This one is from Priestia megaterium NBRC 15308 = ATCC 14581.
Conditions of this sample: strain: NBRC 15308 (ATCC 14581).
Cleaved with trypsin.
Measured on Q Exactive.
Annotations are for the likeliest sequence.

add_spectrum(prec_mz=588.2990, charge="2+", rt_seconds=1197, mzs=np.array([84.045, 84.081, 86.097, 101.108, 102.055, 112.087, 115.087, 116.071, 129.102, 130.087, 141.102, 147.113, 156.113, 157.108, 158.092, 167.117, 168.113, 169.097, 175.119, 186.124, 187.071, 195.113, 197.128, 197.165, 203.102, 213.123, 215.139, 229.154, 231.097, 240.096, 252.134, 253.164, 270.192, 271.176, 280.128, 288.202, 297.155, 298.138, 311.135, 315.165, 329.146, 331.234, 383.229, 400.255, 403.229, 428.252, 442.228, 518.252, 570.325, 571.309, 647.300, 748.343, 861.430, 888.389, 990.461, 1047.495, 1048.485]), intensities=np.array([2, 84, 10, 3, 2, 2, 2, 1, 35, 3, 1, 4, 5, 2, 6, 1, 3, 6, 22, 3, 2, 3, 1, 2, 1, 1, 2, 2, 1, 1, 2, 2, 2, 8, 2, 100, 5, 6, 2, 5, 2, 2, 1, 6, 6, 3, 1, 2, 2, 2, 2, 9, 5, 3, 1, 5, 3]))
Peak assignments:
y1 175.119
y2 288.202
y3 403.229
y4 518.252
y5 647.300
y6 748.343
y7 861.430
y8 990.461
y9 1047.495
b2 186.124
b3 315.165
b4 428.252
b8 888.389
y1-H2O 157.108
y1-NH3 158.092
y2-H2O 270.192
y2-NH3 271.176
b2-H2O 168.113
b2-NH3 169.097
b3-H2O 297.155
b3-NH3 298.138
a1 101.108
a4 400.255
internal GE 187.071
internal IT-H2O 197.128
internal TE-CO 203.102
internal IT 215.139
internal TE 231.097
imm E-H2O 84.045
imm K-NH3 84.081
imm L/I 86.097
imm E 102.055
imm R-NH3 112.087
Leading candidate: KGEITEDDLR (0.99)
Mass error: +0.4 ppm
Matched intensity: 80%
Backbone bonds with an ion: 9 of 9
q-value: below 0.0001
Protein match: Ribosome-recycling factor (frr, A0A0B6AGL3)
Organism: Priestia megaterium
Observed mass: 1174.583 Da